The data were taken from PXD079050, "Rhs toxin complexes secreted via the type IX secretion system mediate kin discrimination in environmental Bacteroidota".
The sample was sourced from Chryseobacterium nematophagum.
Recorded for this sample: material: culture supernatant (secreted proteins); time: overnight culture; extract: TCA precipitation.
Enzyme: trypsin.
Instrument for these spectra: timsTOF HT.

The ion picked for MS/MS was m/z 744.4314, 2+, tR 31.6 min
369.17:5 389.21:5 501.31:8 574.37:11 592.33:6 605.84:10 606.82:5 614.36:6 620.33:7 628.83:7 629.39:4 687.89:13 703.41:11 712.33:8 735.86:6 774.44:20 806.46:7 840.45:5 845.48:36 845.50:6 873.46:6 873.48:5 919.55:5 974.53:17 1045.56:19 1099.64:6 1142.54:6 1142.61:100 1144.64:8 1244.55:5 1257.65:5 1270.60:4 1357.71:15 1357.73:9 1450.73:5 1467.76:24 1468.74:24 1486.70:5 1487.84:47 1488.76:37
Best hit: IFQLLDEKPEKK
Match probability: 90%
Mods: none; Theoretical neutral mass: 1486.8395 Da; Mass error: +5.9 ppm; Explained intensity: 12%; Backbone bonds with an ion: 6 of 11; Protein: Ferritin-like domain-containing protein (D1632_07570, A0A3M7LDP8); Residues: 73-84; Species: Chryseobacterium nematophagum; Stretches of unproven order: D6-E7, P9-K12
Annotation:
369.17 5 ?
389.21 5 b(3)
501.31 8 y(4)
574.37 11 ?
592.33 6 ?
605.84 10 y(10)-NH3++
606.82 5 ?
614.36 6 y(10)++
620.33 7 ?
628.83 7 ?
629.39 4 y(5)
687.89 13 y(11)++
703.41 11 ?
712.33 8 ?
735.86 6 ?
774.44 20 ?
806.46 7 ?
840.45 5 ?
845.48 36 ?
845.50 6 ?
873.46 6 y(7)
873.48 5 ?
919.55 5 ?
974.53 17 ?
1045.56 19 ?
1099.64 6 y(9)
1142.54 6 ?
1142.61 100 ?
1144.64 8 ?
1244.55 5 ?
1257.65 5 ?
1270.60 4 ?
1357.71 15 ?
1357.73 9 y(11)-NH3
1450.73 5 ?
1467.76 24 ?
1468.74 24 ?
1486.70 5 ?
1487.84 47 ?
1488.76 37 ?